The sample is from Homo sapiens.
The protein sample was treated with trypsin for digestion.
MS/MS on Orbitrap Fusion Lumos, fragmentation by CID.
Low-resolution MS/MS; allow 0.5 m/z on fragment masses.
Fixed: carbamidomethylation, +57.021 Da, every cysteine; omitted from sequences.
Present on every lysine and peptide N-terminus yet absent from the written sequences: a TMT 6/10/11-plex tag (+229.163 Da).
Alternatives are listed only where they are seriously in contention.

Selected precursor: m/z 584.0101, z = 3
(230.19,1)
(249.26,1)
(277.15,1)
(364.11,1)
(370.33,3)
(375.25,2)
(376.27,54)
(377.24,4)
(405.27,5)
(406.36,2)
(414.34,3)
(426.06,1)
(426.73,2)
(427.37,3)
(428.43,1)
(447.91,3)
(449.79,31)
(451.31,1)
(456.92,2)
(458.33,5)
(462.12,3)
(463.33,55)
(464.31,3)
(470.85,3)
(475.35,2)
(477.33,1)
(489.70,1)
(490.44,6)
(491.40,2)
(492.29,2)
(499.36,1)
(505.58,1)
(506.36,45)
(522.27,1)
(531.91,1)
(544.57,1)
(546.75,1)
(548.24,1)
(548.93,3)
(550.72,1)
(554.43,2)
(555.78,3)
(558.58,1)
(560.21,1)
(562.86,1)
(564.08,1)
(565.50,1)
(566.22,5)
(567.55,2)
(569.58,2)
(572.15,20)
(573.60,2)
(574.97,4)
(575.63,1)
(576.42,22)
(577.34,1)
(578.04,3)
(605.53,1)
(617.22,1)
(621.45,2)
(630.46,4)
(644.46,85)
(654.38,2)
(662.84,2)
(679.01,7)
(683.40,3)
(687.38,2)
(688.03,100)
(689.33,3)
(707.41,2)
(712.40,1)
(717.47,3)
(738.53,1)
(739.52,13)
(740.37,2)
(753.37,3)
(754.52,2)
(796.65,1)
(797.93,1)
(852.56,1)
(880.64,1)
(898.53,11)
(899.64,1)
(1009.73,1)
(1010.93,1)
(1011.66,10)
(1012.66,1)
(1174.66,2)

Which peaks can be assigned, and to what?
370.33 y_4^2; 376.27 y_1; 377.24 y_1 isotope; 405.27 b_6-18^2; 414.34 b_6^2; 449.79 b_7^2; 458.33 b_2; 463.33 y_2; 464.31 y_2 isotope; 506.36 b_8^2; 576.42 y_3; 577.34 y_3 isotope; 644.46 b_10^2; 679.01 b_11-18^2; 683.40 b_4; 688.03 b_11^2; 739.52 y_4; 740.37 y_4 isotope; 753.37 b_5-17; 754.52 b_5-17 isotope; 898.53 b_7; 899.64 b_7 isotope; 1011.66 b_8; 1012.66 b_8 isotope

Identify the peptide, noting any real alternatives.
LDPQSGALYISK, 0.99

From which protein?
CD48 antigen (CD48, P09326), residues 87 to 98.